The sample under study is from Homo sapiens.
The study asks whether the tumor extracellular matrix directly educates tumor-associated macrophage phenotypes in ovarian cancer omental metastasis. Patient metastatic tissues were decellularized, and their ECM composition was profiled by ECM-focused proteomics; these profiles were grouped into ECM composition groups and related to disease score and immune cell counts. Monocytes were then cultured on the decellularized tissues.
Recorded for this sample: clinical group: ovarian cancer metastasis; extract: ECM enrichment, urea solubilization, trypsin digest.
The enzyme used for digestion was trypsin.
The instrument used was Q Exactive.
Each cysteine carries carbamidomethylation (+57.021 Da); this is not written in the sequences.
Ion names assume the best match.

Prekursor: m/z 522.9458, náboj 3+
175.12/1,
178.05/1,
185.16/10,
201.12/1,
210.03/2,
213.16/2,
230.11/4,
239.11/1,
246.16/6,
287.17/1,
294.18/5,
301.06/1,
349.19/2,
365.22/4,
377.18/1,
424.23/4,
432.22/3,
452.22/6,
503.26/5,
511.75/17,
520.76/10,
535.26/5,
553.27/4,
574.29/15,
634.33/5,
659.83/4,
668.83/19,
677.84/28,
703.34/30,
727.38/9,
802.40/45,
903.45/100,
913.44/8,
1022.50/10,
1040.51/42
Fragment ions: 903.45: y9, 802.40: y8, 1040.51: y10, 703.34: y7, 677.84: y14^2, 668.83: y14-H2O^2, 511.75: y10-H2O^2, 574.29: y6, 185.16: a2, 520.76: y10^2, 1022.50: y10-H2O, 727.38: y15^2, 246.16: y2, 503.26: y5, 432.22: y4, 213.16: b2, 239.11: internal HT, 175.12: y1, 201.12: internal TV
Rank 1: LVGSGLHTVEAAGEAR - high
Modified residues: none; Precursor mass error: -0.4 ppm; Share of listed intensity explained: 86%; From protein: EMILIN-1 (EMILIN1, Q9Y6C2); Measured neutral mass: 1565.816 Da; Order not shown by the fragments: G3-L6, G13-E14